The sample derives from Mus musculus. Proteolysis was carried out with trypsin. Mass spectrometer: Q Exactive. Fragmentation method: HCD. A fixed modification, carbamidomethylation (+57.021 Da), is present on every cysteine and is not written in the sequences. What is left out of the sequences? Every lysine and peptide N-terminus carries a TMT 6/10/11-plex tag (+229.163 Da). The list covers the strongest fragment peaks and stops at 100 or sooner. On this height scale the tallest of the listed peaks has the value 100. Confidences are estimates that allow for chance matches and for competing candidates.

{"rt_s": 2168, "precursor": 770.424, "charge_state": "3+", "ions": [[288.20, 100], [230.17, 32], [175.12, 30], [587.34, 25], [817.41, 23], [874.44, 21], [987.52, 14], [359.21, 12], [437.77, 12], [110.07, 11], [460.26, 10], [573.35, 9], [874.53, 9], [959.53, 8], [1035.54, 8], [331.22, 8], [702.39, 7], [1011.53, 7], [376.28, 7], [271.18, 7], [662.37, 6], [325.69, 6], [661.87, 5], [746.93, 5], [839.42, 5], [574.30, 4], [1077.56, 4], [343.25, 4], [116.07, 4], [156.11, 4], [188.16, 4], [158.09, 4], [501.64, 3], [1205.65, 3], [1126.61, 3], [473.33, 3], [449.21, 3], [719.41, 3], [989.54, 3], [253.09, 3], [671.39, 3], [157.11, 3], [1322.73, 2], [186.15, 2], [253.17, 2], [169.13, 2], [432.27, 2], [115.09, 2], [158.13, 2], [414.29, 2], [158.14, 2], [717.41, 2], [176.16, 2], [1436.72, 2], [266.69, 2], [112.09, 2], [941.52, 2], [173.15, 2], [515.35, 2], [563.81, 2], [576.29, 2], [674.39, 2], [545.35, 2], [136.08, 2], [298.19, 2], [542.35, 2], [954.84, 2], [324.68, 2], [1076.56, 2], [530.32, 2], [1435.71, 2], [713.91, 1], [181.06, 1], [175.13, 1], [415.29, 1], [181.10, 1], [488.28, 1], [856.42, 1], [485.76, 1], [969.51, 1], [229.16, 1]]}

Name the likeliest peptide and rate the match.
1. ETLEDGLPVHDGKGDIR: firm, 99%

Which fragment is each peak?
m/z 110.07: immonium H
m/z 112.09: immonium R-NH3
m/z 157.11: y1-H2O+
m/z 158.09: y1-NH3+
m/z 175.12: y1+
m/z 230.17: whole tag
m/z 253.09: HD internal
m/z 271.18: y2-NH3+
m/z 288.20: y2+
m/z 331.22: a1+
m/z 359.21: b1+
m/z 415.29: GK internal
m/z 432.27: a2+
m/z 437.77: y6++
m/z 449.21: PVHD internal
m/z 460.26: b2+
m/z 530.32: DGK internal
m/z 545.35: a3+
m/z 563.81: y8++
m/z 573.35: b3+
m/z 587.34: DGKG internal
m/z 661.87: y10++
m/z 662.37: y10++ isotope
m/z 674.39: a4+
m/z 702.39: b4+
m/z 746.93: y12++
m/z 817.41: b5+
m/z 856.42: b6-H2O+
m/z 874.44: b6+
m/z 874.53: y6+
m/z 959.53: a7+
m/z 969.51: b7-H2O+
m/z 987.52: b7+
m/z 1011.53: b15++
m/z 1126.61: y8+
m/z 1322.73: y10+

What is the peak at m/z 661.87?
m/z: 661.87 | Ion: y10++ | Description: the last 10 residues (PVHDGKGDIR), charge 2+